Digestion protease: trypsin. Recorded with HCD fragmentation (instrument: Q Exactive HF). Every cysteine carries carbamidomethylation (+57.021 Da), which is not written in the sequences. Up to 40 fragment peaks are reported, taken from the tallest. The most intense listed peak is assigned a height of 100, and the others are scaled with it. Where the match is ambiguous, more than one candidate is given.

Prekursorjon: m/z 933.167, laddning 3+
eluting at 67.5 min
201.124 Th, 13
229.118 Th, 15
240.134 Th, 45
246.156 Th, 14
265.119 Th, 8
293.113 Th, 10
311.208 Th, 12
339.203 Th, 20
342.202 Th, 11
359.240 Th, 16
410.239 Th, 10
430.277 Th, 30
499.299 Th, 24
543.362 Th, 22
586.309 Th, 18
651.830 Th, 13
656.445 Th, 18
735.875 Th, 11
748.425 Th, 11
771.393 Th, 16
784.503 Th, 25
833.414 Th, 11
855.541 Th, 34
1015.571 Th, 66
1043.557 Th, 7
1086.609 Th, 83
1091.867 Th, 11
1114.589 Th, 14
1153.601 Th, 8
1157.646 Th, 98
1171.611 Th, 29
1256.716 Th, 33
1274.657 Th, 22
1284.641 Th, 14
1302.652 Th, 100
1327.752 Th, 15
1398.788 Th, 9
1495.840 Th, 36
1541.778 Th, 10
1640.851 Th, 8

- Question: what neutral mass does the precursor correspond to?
  2796.479 Da, which is the difference m/z − 1.00728 multiplied by 3.

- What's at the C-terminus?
  That is arginine (R).

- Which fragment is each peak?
  246.156 y2 +AR; 359.240 y3 +L; 430.277 y4 +A; 543.362 y5 +L; 656.445 y6 +L; 784.503 y7 +Q; 855.541 y8 +A; 1015.571 y9 +C; 1086.609 y10 +A; 1157.646 y11 +A; 1256.716 y12 +V; 1327.752 y13 +A; 1398.788 y14 +A; 1495.840 y15 +P; 748.425 y15(2+); 293.113 b2 +EY; 833.414 b7; 1043.557 b9 +PL; 1114.589 b10 +A; 1171.611 b11 +G; 586.309 b11(2+); 1302.652 b12 +M; 651.830 b12(2+); 735.875 b14(2+) +PA; 1541.778 b15 +A; 771.393 b15(2+); 1640.851 b16 +V; 1153.601 b11-H2O; 1284.641 b12-H2O; 265.119 a2; 1274.657 a12; 240.134 int. PAA; 339.203 int. PLAG; 410.239 int. PAAVA

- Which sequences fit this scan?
  EYVDGRLPLAGMPAAVAACAQLLALAR 99%